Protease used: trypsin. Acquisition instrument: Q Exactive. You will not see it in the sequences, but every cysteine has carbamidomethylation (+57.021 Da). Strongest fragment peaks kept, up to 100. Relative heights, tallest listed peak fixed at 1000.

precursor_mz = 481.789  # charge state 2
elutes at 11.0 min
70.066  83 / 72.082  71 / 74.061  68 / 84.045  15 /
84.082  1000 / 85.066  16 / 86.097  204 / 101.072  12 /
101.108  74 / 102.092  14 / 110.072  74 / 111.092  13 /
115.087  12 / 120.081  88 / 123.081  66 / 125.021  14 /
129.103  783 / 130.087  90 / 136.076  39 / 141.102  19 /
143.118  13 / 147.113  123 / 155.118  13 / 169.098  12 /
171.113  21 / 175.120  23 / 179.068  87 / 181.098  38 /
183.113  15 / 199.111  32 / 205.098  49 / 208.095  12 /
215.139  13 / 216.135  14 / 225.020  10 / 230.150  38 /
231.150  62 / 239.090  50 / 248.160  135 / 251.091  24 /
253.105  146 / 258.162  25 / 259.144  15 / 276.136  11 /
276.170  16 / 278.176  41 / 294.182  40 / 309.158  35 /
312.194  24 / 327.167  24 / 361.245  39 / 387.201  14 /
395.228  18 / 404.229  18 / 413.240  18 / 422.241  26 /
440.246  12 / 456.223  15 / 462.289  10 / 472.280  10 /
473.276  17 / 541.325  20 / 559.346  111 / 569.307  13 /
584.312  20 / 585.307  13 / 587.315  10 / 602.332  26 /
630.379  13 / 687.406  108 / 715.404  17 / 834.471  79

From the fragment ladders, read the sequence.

The 2+ precursor ion, m/z 481.789, has neutral mass 961.563 Da.

y ions: C-terminus first, starting mass water plus a proton (19.018):
y1 147.113: +128.095 = K
y2 248.160: +101.047 = T
y3 361.245: +113.085 = L/I
y4 462.289: +101.044 = T
y5 559.346: +97.057 = P
y6 630.379: +71.033 = A
y7 687.406: +57.027 = G
y8 834.471: +147.065 = F
Interval from the last y ion to the full peptide (MH+): 128.10 = K

b series (read from the N-terminus; start 1.007, a proton):
b2 276.170: +275.163 = possibly F + K (order not shown)
b(n) 404.229: +128.059 = possibly Q, or A + G (order not shown)
b(n) 602.332: +198.103 = possibly P + T (order not shown)
b(n) 715.404: +113.072 = L/I
Whole peptide (MH+, less water) minus the last b ion: 229.16 = possibly K + T (order not shown)

Peptide: KFGAPTITK | calculated mass: 961.560 Da. Note that the steps do not separate L from I.

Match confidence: 0.99
Matched peaks: P immonium at 70.066, T immonium at 74.061, K-NH3 immonium at 84.082, L/I immonium at 86.097, a1 at 101.108, F immonium at 120.081, y1-H2O at 129.103, y1-NH3 at 130.087, y1 at 147.113, y2-H2O at 230.150, y2 at 248.160, b2-H2O at 258.162, b2-NH3 at 259.144, FGA internal at 276.136, b2 at 276.170, PTI-H2O internal at 294.182, PTI internal at 312.194, GAPT internal at 327.167, y3 at 361.245, b4-NH3 at 387.201, b4 at 404.229, PTIT internal at 413.240, y4 at 462.289, p-NH3++ at 473.276, y5-H2O at 541.325, y5 at 559.346, b6-H2O at 584.312, b6-NH3 at 585.307, b6 at 602.332, y6 at 630.379, y7 at 687.406, b7 at 715.404, y8 at 834.471